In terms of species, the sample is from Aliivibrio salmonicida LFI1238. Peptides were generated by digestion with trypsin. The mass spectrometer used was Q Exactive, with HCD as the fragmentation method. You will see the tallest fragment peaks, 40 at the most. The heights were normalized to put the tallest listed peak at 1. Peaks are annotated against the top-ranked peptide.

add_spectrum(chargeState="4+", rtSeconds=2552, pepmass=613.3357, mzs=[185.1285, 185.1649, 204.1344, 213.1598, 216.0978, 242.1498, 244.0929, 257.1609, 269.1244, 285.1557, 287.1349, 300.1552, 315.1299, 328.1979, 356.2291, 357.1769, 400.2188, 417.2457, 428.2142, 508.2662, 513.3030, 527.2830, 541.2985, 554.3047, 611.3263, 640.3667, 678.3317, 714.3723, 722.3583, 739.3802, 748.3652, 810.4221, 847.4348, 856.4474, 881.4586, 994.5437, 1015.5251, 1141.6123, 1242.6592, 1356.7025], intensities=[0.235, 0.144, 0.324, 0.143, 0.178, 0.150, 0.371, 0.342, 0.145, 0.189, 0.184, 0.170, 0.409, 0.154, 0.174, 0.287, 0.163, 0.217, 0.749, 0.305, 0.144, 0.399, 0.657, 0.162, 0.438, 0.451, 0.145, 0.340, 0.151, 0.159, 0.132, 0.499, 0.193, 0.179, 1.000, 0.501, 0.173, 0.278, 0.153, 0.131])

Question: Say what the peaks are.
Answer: 204.13: y2 +GK | 417.25: y4 +NV | 554.30: y5 +H | 611.33: y6 +G | 739.38: y7 +Q | 810.42: y8 +A | 881.46: y9 +A | 994.54: y10 +I | 1141.61: y11 +F | 1242.66: y12 +T | 1356.70: y13 +N | 714.37: y14 2+ +A | 856.45: y18 2+ | 185.13: b2 +IA | 300.16: b3 +D | 428.21: b4 +Q | 541.30: b5 +L | 640.37: b6 +V | 400.22: y4-NH3 | 722.36: y7-NH3 | 847.43: y18-H2O 2+ | 513.30: a5 | 185.16: int(LV-CO) | 213.16: int(LV) | 216.10: int(NT) | 242.15: int(QL) | 244.09: int(DQ) | 269.12: int(ANT-H2O) | 285.16: int(GGGI) | 287.13: int(ANT) | 315.13: int(ADQ) | 357.18: int(DQL)

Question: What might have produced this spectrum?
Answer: IADQLVVGGGIANTFIAAQGHNVGK
Conf.: almost certain

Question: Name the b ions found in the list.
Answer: b2, b3, b4, b5 and b6.

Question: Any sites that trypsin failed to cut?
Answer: No site was missed.

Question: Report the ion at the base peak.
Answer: m/z: 881.4586 | Ion: y9 | Description: the last 9 residues (AAQGHNVGK), charge 1+